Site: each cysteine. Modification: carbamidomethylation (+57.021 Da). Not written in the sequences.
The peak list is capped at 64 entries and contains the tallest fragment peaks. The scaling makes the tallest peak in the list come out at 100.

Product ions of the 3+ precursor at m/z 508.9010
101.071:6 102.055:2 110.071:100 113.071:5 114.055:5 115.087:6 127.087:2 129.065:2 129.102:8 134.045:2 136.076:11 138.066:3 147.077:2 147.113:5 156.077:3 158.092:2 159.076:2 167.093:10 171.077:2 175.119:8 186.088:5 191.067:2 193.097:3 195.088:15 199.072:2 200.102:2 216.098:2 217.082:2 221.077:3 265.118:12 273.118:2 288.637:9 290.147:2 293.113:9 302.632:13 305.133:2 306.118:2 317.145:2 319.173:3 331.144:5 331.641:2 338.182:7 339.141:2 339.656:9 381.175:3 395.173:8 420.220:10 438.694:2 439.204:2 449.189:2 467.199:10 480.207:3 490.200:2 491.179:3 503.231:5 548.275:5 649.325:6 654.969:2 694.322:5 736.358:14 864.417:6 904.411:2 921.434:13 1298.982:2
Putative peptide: HGQSGHGQSTQTGSR (high, 99%)
Formula: C58H93N25O24
Calculated mass: 1523.6825 Da
Mass error: -0.9 ppm
Bond coverage: 11 of 14
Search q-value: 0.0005
Protein: Filaggrin-2 (FLG2, Q5D862)
Residues whose order the peaks leave open: Q3-G5, G13-S14
Assigned peaks: 101.071 imm Q, 110.071 imm H, 158.092 y1-NH3+, 159.076 int. TG, 167.093 a2+, 175.119 y1+, 186.088 int. GQ, 195.088 b2+, 216.098 int. QS, 273.118 int. GQS, 302.632 b6++, 305.133 b3-H2O+, 306.118 b3-NH3+, 317.145 int. QST, 319.173 y3+, 331.144 b7++, 339.141 int. SGHG, 395.173 b8++, 420.220 y4+, 438.694 b9++, 439.204 a5+, 449.189 b5-H2O+, 467.199 b5+, 480.207 b10-H2O++, 503.231 p-NH3+++, 548.275 y5+, 649.325 y6+, 694.322 y14++, 736.358 y7+, 864.417 y8+, 904.411 y9-NH3+, 921.434 y9+

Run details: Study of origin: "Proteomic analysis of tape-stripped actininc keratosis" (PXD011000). Organism of origin: Homo sapiens. Sample details: material: skin stratum corneum (tape strip); clinical group: actinic keratosis lesion. Protease for the digest: trypsin. Mass spectrometer: Q Exactive. Fragmentation method: HCD.